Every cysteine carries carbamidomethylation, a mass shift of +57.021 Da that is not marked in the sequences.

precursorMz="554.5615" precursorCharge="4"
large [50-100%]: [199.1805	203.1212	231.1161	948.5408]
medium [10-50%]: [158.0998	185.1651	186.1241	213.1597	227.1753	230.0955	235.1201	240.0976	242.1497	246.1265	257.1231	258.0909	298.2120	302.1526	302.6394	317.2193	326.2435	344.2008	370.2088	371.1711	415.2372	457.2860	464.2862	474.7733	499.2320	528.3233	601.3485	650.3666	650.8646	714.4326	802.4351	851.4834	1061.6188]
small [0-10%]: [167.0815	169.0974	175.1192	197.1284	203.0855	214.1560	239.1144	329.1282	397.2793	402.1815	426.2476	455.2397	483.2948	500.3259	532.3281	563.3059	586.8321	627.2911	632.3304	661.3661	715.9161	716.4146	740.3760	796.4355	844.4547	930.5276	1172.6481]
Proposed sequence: MVLLAPCLQQLPHLHFGLK, 99%
PTMs: only the fixed ones | Molecular formula: C103H167N27O23S2 | Calculated mass: 2214.2170 Da | Matched intensity: 80% | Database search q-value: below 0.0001 | From protein: Lysine--tRNA ligase (A0A068Y2T6) | Location: 178-196 | Organism: Echinococcus multilocularis | Neutral mass: 2214.217 Da
Labelled peaks:
ion	m/z
a2	203.1212
y8	948.5408
b2	231.1161
int(LL-CO)	199.1805
b3	344.2008
int(PC)	258.0909
int(LL)	227.1753
y5	601.3485
int(LQQ)	370.2088
y4	464.2862
y6	714.4326
b5	528.3233
int(PC-CO)	230.0955
int(LQ)	242.1497
y11-NH3^2+	650.8646
y8^2+	474.7733
y3	317.2193
int(QQ)	257.1231
int(PH)	235.1201
b4	457.2860
y7	851.4834
int(LLA)	298.2120
int(VL)	213.1597
int(PCLQ)	499.2320
y9	1061.6188
int(VLL)	326.2435
int(VL-CO)	185.1651
int(LQ-CO)	214.1560
y7^2+	426.2476
y10-NH3^2+	586.8321
int(VLLA)	397.2793
int(PCLQQ)	627.2911
a5	500.3259
y14^2+	844.4547
y14^3+	563.3059
int(PHLHF)	632.3304
y12^2+ isotope	716.4146
y10-NH3	1172.6481
int(LQQL)	483.2948
int(CLQ)	402.1815
int(AP)	169.0974
int(LHFG)	455.2397
int(APC)	329.1282
y12^2+	715.9161
int(PCLQQL)	740.3760

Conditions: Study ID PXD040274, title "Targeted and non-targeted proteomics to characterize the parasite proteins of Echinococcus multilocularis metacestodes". Source organism: Echinococcus multilocularis. Sample details: material: metacestode vesicle tissue; method: nanoLC C18, Q Exactive, data-dependent label-free. Digestion: trypsin. For these spectra the fragmentation method was HCD.